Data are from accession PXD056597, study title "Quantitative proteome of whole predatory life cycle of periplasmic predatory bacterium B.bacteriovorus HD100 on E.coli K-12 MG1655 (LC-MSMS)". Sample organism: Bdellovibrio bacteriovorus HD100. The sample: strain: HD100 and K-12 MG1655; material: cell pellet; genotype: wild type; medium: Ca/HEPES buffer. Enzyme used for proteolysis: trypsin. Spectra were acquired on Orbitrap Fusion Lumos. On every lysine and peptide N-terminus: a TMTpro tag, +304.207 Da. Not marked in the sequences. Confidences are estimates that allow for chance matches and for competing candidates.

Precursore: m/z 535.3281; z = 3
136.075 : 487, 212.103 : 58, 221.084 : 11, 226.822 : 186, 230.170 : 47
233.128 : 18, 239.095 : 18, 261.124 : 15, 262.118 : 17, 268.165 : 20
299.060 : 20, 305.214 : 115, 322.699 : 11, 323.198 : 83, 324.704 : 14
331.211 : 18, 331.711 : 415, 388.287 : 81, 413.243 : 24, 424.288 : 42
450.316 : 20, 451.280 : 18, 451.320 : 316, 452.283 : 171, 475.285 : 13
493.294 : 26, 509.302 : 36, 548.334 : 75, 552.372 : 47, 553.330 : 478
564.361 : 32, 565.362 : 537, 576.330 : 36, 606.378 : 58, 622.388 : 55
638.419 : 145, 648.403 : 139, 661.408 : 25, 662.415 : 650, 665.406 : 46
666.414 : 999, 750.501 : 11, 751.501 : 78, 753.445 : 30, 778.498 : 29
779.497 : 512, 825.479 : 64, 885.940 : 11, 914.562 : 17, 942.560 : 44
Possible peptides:
1) FTLIYPNK, 0.99
PTMs: only the fixed ones
Error: -0.4 ppm
Share of listed intensity explained: 85%
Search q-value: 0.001
From protein: ABC-type Dipeptide transport protein, periplasmic (dppA, Q6MQU9)
Protein positions: 383-390
Protein's organism: Bdellovibrio bacteriovorus
Order not fixed by the main ion series: none
Annotation: 451.320 -> y1, 565.362 -> y2, 662.415 -> y3, 331.711 -> y3++, 825.479 -> y4, 413.243 -> y4++, 452.283 -> b1, 553.330 -> b2, 666.414 -> b3, 779.497 -> b4, 942.560 -> b5, 548.334 -> y2-NH3, 323.198 -> y3-NH3++, 648.403 -> b3-H2O, 424.288 -> a1, 638.419 -> a3, 751.501 -> a4, 914.562 -> a5, 212.103 -> int PN, 233.128 -> int YP-CO, 261.124 -> int YP, 136.075 -> immonium Y, 305.214 -> tag ion